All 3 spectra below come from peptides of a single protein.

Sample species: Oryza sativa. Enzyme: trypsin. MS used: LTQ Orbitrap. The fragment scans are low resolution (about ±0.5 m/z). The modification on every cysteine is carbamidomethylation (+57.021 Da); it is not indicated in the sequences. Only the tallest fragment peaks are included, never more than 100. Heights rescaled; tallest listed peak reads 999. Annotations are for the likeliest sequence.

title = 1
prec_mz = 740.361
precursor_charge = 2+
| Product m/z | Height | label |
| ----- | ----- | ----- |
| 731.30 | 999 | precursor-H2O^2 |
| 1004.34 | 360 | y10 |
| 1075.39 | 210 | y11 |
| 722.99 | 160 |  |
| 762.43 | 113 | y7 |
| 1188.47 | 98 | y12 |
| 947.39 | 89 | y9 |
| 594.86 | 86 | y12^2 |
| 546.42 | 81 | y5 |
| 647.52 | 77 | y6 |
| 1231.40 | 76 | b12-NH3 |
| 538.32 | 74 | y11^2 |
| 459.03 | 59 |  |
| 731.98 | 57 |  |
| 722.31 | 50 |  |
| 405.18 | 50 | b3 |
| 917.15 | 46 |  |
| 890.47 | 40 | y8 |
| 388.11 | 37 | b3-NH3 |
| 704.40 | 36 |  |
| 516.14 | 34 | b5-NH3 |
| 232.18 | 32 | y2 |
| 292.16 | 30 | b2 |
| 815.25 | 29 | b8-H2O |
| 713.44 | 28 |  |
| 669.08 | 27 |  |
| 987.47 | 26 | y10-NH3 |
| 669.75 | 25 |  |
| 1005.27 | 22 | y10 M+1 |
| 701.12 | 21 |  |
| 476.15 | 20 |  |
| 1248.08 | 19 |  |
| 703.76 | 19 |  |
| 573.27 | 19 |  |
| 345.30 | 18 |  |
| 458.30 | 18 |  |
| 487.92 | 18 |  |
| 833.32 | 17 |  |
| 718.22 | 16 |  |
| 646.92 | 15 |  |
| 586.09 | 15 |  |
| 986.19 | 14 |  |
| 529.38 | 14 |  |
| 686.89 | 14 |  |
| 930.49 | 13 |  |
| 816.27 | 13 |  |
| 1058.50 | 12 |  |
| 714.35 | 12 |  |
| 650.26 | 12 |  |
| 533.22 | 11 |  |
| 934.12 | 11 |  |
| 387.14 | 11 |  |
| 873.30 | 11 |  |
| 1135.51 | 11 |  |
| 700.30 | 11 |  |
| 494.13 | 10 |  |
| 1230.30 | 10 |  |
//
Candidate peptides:
1. QYLAGGQDTSNLGR: confident, 99%

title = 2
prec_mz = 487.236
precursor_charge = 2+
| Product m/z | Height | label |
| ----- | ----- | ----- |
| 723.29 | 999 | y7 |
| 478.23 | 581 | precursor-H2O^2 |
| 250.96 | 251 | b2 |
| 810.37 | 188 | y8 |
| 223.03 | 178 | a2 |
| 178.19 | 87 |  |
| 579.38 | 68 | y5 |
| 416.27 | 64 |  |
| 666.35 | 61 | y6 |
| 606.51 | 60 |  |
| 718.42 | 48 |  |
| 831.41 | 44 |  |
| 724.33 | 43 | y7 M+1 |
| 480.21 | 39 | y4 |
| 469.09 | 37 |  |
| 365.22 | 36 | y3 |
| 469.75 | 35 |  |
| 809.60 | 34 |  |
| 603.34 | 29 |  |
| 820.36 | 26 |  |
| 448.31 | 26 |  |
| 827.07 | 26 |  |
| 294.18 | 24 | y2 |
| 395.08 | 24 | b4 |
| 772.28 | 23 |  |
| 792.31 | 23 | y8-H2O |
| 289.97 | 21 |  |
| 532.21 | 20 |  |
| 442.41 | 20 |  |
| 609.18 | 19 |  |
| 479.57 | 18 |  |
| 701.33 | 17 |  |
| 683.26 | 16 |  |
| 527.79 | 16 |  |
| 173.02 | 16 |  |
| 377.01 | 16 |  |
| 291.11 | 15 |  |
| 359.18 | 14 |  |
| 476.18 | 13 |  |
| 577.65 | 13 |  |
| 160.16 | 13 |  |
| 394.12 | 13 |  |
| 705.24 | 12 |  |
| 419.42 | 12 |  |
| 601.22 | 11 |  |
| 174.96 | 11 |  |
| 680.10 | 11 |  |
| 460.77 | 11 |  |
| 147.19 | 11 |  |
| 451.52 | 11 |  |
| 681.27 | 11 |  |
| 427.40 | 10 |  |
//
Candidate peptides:
1. YSGSVDAFK: confident, 99%

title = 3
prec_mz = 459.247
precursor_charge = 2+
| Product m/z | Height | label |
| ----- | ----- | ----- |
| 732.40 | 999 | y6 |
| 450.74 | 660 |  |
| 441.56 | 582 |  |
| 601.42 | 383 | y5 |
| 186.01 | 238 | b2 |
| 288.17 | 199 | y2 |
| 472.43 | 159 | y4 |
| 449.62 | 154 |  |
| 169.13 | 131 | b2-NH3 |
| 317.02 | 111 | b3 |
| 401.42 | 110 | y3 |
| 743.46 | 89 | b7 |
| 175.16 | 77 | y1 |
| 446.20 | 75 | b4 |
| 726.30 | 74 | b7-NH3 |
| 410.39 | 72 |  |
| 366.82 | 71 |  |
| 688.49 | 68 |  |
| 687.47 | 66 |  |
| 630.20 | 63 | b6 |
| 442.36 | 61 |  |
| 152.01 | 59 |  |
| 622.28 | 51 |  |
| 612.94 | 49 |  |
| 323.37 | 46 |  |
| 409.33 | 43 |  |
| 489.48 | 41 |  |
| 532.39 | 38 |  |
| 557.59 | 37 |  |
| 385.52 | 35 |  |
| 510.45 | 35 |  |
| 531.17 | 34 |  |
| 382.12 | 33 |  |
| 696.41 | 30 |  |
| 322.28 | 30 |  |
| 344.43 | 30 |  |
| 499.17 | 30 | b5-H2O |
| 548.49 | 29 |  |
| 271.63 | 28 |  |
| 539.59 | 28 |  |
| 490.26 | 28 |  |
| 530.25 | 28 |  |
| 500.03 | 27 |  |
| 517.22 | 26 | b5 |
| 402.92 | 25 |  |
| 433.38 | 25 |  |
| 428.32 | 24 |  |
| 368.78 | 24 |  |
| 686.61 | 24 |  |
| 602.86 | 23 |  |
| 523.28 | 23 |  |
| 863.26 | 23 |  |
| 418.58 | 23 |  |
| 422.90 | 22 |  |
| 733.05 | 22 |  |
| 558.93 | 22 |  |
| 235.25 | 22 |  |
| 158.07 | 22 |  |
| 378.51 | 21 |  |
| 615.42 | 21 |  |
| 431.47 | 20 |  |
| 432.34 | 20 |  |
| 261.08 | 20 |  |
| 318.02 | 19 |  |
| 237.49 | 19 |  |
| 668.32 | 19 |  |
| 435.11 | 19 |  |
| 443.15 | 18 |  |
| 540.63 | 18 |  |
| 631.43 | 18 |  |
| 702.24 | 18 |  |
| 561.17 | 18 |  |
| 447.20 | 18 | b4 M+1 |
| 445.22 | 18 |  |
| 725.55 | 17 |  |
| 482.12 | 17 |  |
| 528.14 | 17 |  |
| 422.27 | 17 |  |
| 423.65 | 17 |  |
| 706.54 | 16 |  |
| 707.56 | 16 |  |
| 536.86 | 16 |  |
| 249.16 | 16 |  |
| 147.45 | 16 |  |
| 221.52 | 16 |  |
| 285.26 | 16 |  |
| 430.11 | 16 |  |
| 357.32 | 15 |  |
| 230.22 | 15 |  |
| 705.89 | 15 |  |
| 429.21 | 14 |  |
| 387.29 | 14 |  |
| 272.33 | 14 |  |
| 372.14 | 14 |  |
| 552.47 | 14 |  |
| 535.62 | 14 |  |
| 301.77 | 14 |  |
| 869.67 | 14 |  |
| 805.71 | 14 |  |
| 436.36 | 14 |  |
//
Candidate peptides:
1. GQMEALLR: confident, 99%

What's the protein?
Os10g0573800 protein (Os10g0573800, A3C7K0).

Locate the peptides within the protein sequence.
GQMEALLR (88-95), QYLAGGQDTSNLGR (196-209), YSGSVDAFK (247-255).

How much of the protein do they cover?
The protein has 296 residues and they cover 31 of them (10%).